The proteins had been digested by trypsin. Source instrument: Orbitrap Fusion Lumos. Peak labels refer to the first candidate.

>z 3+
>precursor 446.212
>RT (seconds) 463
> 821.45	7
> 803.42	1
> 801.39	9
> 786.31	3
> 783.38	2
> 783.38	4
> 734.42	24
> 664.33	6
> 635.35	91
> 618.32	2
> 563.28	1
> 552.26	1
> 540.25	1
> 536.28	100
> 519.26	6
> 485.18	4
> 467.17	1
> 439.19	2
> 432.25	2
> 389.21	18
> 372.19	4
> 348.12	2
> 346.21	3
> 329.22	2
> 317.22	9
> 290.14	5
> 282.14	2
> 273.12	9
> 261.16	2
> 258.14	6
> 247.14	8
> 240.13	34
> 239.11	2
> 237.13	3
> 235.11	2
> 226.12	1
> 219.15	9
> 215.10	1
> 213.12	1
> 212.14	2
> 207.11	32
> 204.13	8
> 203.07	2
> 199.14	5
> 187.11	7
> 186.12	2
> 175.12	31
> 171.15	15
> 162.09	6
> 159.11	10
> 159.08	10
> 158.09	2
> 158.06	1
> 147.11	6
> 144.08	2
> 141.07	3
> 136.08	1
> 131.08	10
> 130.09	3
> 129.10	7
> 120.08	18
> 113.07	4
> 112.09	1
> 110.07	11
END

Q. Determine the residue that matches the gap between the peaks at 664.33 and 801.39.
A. A gap of 137.06 fits histidine (H), residue mass 137.06.

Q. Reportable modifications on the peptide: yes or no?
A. Negative.

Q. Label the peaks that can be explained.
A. 147.11: y1, 204.13: y2, 317.22: y3, 159.11: y3++, 432.25: y4, 563.28: y5, 282.14: y5++, 664.33: y6, 801.39: y7, 235.11: b2, 129.10: y1-H2O, 130.09: y1-NH3, 186.12: y2-H2O, 187.11: y2-NH3, 783.38: y7-H2O, 207.11: a2, 348.12: internal TMD, 439.19: internal SDVH, 485.18: internal HTMD, 110.07: imm H, 120.08: imm F

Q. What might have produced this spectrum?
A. {"SFSDVHTMDLGK": "firm"}

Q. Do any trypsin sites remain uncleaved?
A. No site was missed.